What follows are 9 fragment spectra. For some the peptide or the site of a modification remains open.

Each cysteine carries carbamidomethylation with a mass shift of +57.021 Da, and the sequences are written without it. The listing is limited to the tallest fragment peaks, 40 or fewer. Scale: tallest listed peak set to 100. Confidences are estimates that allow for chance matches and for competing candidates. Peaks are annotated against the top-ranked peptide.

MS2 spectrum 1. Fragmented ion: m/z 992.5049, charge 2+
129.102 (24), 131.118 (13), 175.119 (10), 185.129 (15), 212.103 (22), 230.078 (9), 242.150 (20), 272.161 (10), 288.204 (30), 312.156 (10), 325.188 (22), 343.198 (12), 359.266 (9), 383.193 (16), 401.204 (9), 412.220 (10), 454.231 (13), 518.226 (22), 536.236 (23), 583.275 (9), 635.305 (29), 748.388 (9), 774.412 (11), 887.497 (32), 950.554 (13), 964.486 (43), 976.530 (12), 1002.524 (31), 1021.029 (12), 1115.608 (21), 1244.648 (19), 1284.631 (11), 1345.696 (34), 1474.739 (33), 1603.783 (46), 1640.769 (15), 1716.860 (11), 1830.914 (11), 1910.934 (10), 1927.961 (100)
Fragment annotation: no ion series assigned
Peptide candidates: none found

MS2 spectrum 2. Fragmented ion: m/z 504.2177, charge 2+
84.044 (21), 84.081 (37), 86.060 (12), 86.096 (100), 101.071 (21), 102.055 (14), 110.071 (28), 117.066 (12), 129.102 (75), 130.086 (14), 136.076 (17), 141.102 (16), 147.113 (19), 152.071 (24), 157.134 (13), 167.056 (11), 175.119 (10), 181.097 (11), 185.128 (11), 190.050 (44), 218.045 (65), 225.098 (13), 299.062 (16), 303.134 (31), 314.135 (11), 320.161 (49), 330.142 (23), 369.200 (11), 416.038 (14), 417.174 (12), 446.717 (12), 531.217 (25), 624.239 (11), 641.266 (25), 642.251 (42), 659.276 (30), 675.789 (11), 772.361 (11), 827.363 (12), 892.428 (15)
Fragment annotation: immonium Q-NH3 (84.04), immonium K-NH3 (84.08), immonium Q (101.07), y1-H2O (129.10), y1-NH3 (130.09), y1 (147.11), b6-H2O (642.25)
Peptide candidates: {"SN[+0.9840]TNQNNSK": 0.30, "SNTNQN[+0.9840]NSK": 0.15, "SNTN[+0.9840]QNNSK": 0.05, "SNTNQNN[+0.9840]SK": 0.05}

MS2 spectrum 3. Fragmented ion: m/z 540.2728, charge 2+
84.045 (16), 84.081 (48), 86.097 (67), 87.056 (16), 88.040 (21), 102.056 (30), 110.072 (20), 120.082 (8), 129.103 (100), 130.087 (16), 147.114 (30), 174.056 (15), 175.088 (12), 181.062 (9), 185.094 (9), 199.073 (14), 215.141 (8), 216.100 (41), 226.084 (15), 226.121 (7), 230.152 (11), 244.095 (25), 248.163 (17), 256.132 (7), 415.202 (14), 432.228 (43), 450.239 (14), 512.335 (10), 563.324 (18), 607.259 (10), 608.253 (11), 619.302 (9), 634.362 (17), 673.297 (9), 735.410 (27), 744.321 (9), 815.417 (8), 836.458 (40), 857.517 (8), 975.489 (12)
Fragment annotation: immonium E-H2O (84.05), immonium K-NH3 (84.08), immonium L/I (86.10), a1 (87.06), immonium E (102.06), y1-H2O (129.10), y1-NH3 (130.09), y1 (147.11), a2 (216.10), b2-H2O (226.08), y2-H2O (230.15), b2 (244.10), y2 (248.16), y3-H2O (432.23), y3 (450.24), y4 (563.32), y5 (634.36), y6 (735.41), y7 (836.46)
Peptide candidates: {"NETTALW[+15.9949]TK": 0.99}
PTMs: oxidation on W7
Molecular formula: C47H74N12O17
Precursor error: +1.4 ppm
Bond coverage: 7 of 8
Stretches of unproven order: N1-E2

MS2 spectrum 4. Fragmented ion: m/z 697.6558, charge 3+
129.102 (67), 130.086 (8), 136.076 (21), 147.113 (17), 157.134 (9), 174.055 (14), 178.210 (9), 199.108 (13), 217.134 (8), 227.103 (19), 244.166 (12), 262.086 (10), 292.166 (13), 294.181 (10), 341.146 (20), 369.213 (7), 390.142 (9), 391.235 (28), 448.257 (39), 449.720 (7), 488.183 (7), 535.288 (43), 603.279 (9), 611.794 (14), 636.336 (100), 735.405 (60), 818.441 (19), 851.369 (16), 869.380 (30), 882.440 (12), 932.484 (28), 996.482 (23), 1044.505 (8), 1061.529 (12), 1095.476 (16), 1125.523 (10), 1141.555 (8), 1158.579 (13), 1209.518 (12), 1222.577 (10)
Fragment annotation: y1-H2O (129.10), y1-NH3 (130.09), y1 (147.11), internal NM[+15.9949] (262.09), y2 (294.18), y3 (391.24), y4 (448.26), y5 (535.29), y6 (636.34), y7 (735.41), y8-CH4SO (818.44), y8 (882.44), y9-CH4SO (932.48), y9 (996.48), y10-CH4SO (1061.53), b9 (1095.48), y10 (1125.52), b10 (1209.52)
Peptide candidates: {"[+42.0106]-FGNKW[+15.9949]TSSENM[+15.9949]VTSGPFK": 0.99}
PTMs: acetylation on the N-terminus, oxidation on W5 and oxidation on M11
Molecular formula: C92H135N23O31S
Precursor error: +1.9 ppm
Bond coverage: 10 of 17
Stretches of unproven order: F1-S8

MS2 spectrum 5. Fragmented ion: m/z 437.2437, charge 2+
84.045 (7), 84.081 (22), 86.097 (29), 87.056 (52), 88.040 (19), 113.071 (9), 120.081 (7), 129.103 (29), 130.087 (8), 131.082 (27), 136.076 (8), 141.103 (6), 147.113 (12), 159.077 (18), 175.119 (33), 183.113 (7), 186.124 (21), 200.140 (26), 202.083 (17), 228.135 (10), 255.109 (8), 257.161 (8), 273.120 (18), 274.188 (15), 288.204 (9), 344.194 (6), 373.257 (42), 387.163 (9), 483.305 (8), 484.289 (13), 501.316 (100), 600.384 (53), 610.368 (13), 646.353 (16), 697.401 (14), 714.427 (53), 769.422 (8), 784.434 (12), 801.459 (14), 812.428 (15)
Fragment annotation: immonium Q-NH3 (84.05), immonium N (87.06), a2 (131.08), b2 (159.08), y1 (175.12), internal VQ-CO (200.14), internal SN (202.08), internal VQ (228.14), b3-H2O (255.11), y2-NH3 (257.16), b3 (273.12), y2 (274.19), y3 (373.26), y4-H2O (483.31), y4-NH3 (484.29), y4 (501.32), y5 (600.38), y6-NH3 (697.40), y6 (714.43), y7-NH3 (784.43), y7 (801.46)
Peptide candidates: {"ASNVQVVR with an M+1 precursor": 0.90}
PTMs: none
Molecular formula: C36H65N13O12
Bond coverage: 7 of 7
Stretches of unproven order: none

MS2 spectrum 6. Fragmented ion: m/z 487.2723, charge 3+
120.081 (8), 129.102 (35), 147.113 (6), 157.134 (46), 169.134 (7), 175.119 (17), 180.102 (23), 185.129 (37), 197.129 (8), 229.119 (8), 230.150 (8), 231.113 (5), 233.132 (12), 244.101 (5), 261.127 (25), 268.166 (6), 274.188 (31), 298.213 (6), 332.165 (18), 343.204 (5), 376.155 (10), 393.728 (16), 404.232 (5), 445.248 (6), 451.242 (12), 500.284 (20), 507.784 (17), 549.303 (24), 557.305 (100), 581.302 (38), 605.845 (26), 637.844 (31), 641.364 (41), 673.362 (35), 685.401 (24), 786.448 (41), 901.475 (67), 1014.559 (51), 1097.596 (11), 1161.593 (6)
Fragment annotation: a2 (157.13), y1 (175.12), b2 (185.13), internal ID (229.12), internal TK (230.15), internal LM[+15.9949]-CO (233.13), internal LM[+15.9949] (261.13), y2 (274.19), b3 (298.21), internal ALM[+15.9949] (332.17), y6 2+ (343.20), internal M[+15.9949]ID (376.16), y7 2+ (393.73), b4 (445.25), y8 2+ (451.24), y4 (500.28), y9 2+ (507.78), y10-CH4SO 2+ (549.30), y5 (557.31), y10 2+ (581.30), y11-CH4SO 2+ (605.85), y11 2+ (637.84), b6 (673.36), y6 (685.40), y7 (786.45), y8 (901.48), y9 (1014.56), y10-CH4SO (1097.60), y10 (1161.59)
Peptide candidates: {"IALM[+15.9949]IDTKGPEVR with an M+1 precursor": 0.99}
PTMs: oxidation on M4
Molecular formula: C63H111N17O20S
Bond coverage: 10 of 12
Stretches of unproven order: I1-A2, P10-E11

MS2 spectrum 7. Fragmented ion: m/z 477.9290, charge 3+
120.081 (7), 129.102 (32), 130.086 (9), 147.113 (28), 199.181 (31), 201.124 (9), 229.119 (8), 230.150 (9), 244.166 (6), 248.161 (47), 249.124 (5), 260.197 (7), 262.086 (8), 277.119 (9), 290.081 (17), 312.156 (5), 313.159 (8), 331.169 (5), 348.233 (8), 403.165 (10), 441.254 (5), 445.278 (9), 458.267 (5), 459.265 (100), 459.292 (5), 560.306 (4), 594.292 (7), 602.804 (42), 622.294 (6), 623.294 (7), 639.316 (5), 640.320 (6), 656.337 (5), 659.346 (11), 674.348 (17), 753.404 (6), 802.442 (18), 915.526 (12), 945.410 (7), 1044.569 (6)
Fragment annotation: y1-H2O (129.10), y1-NH3 (130.09), y1 (147.11), a2 (199.18), y2 (260.20), internal ICE (403.17), y4 (445.28), y8 2+ (458.27), y5 (560.31), y10-NH3 2+ (594.29), y10 2+ (602.80), y6-H2O (656.34), y11 2+ (659.35), y6 (674.35), y7 (802.44), y8 (915.53), y9 (1044.57)
Peptide candidates: {"LICEIKNDGQIK with an M+1 precursor": 0.99}
PTMs: only the fixed ones
Molecular formula: C61H107N17O20S
Bond coverage: 10 of 11
Stretches of unproven order: G9-Q10

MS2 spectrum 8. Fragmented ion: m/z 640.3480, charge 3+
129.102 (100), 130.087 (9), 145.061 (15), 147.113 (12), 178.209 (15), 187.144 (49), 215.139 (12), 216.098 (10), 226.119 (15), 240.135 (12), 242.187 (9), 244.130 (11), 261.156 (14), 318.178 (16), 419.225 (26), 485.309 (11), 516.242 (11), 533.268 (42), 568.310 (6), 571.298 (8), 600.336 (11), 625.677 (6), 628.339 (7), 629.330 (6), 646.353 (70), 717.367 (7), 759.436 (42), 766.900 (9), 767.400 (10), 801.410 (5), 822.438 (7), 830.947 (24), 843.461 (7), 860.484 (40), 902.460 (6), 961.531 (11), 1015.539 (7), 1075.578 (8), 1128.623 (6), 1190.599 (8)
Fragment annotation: y1-H2O (129.10), y1-NH3 (130.09), y1 (147.11), internal TI-CO (187.14), internal TI (215.14), internal NT (216.10), internal IK (242.19), y2-NH3 (244.13), y2 (261.16), y3 (318.18), y4 (419.23), y5-NH3 (516.24), y5 (533.27), y6-H2O (628.34), y6-NH3 (629.33), y6 (646.35), y13 2+ (717.37), y7 (759.44), y14 2+ (766.90), y14 2+ M+1 (767.40), y15-NH3 2+ (822.44), y15 2+ (830.95), y8-NH3 (843.46), y8 (860.48), y9 (961.53), y10 (1075.58), y11 (1190.60)
Peptide candidates: {"[+42.0106]-TIKVDKDNTTIINTGNK with an M+2 precursor": 0.99}
PTMs: acetylation on the N-terminus
Molecular formula: C81H141N23O30
Bond coverage: 14 of 16
Stretches of unproven order: T1-I2, D5-K6

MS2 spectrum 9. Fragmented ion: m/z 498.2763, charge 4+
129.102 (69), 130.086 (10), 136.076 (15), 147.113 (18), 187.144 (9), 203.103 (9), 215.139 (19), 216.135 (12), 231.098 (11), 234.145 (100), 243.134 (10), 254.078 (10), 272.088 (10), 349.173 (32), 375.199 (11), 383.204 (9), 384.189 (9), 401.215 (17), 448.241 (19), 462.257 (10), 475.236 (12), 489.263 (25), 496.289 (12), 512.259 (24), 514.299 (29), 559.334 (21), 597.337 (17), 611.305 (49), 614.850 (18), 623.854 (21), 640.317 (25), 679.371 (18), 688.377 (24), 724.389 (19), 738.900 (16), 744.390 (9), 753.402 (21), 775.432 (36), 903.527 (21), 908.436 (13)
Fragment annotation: no ion series assigned
Peptide candidates: none found

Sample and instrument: The analysed material came from Borreliella burgdorferi.